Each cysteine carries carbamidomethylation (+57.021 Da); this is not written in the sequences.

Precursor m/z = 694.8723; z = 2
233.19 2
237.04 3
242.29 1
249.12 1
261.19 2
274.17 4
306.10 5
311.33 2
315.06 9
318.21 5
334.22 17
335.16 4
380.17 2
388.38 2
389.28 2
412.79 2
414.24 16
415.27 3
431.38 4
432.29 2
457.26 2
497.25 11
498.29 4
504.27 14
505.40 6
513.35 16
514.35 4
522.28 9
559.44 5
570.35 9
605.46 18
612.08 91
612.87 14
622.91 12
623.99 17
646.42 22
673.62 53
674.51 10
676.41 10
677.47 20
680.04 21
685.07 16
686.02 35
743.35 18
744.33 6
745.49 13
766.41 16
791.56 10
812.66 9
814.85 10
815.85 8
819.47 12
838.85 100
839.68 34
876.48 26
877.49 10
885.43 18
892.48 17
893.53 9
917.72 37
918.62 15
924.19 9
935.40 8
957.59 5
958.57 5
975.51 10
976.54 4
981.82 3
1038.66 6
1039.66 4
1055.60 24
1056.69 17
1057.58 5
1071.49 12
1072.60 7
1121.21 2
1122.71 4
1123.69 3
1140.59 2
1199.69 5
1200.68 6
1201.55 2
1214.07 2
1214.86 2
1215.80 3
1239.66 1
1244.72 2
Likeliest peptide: [+42.0106]-MSGINTVVLAWR
Conf.: 0.90
Other possibilities: none
Backbone bonds with an ion: 7 of 11
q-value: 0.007
From protein: WD repeat domain 49 (Wdr49, A0A0N4SUK7)
Marked peaks:
- p-H2O++, 686.02
- b6, 646.42
- y6, 743.35
- b7, 745.49
- y9, 1071.49
- y9 isotope, 1072.60
- y6 isotope, 744.33
- b3, 318.21
- y8, 958.57
- b9, 957.59
- b4, 431.38
- y11, 1215.80
- b2, 261.19
- a2, 233.19

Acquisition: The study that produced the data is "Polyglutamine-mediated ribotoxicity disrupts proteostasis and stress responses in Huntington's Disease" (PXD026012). Species listed for the study: Homo sapiens and Mus musculus. The study asks how polyglutamine-expanded huntingtin disrupts translation, leading to ribosome pausing, collisions and eIF5A depletion in Huntington's disease models. Proteomics was done on isolated polysomes, including RNase-digested polysomes, and on detergent-resistant aggregate fractions from HD mouse brain and cultured cells. Sample conditions: method: CID, ion trap MS/MS peak list (MaxQuant). Proteins were cut into peptides with trypsin. Fragment masses are of low resolution, good to about 0.5 m/z.